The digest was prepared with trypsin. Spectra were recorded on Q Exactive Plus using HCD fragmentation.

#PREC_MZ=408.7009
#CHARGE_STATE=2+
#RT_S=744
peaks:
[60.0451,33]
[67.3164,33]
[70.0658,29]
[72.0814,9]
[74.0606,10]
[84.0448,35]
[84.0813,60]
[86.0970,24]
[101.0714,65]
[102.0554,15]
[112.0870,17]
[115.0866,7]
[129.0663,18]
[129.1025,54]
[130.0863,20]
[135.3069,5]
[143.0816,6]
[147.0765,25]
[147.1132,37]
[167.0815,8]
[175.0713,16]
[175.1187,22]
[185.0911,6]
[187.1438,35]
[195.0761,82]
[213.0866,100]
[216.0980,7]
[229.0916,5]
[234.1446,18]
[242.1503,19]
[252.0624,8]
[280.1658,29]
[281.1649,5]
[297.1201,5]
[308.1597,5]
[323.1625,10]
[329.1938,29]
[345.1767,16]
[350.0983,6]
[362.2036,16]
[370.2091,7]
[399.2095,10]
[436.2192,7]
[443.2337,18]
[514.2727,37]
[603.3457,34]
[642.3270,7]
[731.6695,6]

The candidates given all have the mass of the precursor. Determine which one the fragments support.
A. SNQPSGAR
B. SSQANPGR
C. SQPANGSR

B.

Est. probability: 99%
Fragment annotation:
ion	m/z
a1	60.0451
imm. P	70.0658
imm. Q-NH3	84.0448
imm. Q	101.0714
imm. R-NH3	112.0870
a2	147.0765
b2	175.0713
y1	175.1187
y3	329.1938
y4	443.2337
y5	514.2727
y6	642.3270